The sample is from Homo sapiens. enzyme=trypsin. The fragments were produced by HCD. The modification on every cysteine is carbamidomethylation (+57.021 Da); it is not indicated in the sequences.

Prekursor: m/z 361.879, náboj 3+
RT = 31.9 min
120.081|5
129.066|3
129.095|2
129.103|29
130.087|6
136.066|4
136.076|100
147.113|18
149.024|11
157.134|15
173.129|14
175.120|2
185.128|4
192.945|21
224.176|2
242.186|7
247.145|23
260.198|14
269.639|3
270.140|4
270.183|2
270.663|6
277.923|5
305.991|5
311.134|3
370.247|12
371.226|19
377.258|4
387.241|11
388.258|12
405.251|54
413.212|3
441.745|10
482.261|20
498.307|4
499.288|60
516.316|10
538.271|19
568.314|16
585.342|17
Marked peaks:
y1 +K: 147.11
y2 +L: 260.20
y3 +Q: 388.26
y4 +Q: 516.32
b2 +KL: 242.19
b3 +Y: 405.25
b4 +Y: 568.31
y1-H2O: 129.10
y1-NH3: 130.09
y3-H2O: 370.25
y3-NH3: 371.23
y4-H2O: 498.31
y4-NH3: 499.29
y6-NH3²⁺: 413.21
b2-H2O: 224.18
b3-H2O: 387.24
a3: 377.26
immonium Y: 136.08
Leading candidate: KLYYQQLK (near certain, 99%)
Modified residues: none; Formula: C52H82N12O13; Theoretical neutral mass: 1082.6124 Da; Protein: Ubiquitin carboxyl-terminal hydrolase 7 (USP7, Q93009); Position in protein: 875-882; Species: Homo sapiens; Neutral mass: 1082.615 Da; Residues whose order the peaks leave open: K1-L2